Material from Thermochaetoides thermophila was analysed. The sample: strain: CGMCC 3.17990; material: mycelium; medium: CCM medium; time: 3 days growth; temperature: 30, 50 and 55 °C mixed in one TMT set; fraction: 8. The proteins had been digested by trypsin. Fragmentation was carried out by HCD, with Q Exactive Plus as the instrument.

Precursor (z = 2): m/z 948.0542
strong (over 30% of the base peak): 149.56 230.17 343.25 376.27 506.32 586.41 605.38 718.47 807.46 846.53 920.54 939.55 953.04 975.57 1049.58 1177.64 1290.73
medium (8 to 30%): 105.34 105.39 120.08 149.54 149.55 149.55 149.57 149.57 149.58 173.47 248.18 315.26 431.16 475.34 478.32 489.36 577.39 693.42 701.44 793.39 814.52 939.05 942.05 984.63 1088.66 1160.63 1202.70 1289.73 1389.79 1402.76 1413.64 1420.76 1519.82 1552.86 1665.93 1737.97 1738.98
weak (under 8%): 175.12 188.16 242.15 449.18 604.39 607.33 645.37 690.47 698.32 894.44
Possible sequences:
1. [TMT6plex]-LYVLQELNSMVK[TMT6plex] - 0.99
Modified residues: a TMT 6/10/11-plex tag on the N-terminus and a TMT 6/10/11-plex tag on K12 | Elemental formula: C81[13C]8H149N17[15N]2O23S | Calculated monoisotopic mass: 1894.1004 Da | Mass error: -3.4 ppm | Share of listed intensity explained: 69% | Cleavages seen: 11 of 11 | Protein's organism: Chaetomium thermophilum
What each peak is:
m/z 376.27: y1
m/z 230.17: intact tag
m/z 605.38: b3
m/z 506.32: b2
m/z 343.25: b1
m/z 1290.73: y9
m/z 975.57: b6
m/z 718.47: b4
m/z 939.55: precursor-NH3 2+
m/z 1049.58: y7
m/z 846.53: b5
m/z 920.54: y6
m/z 807.46: y5
m/z 1177.64: y8
m/z 315.26: a1
m/z 693.42: y4
m/z 1088.66: b7
m/z 475.34: y2
m/z 1389.79: y10
m/z 1552.86: y11
m/z 577.39: a3
m/z 1289.73: b9
m/z 1519.82: b11
m/z 1202.70: b8
m/z 939.05: precursor-H2O 2+
m/z 478.32: a2
m/z 1420.76: b10
m/z 1402.76: b10-H2O
m/z 690.47: a4
m/z 242.15: internal-LQ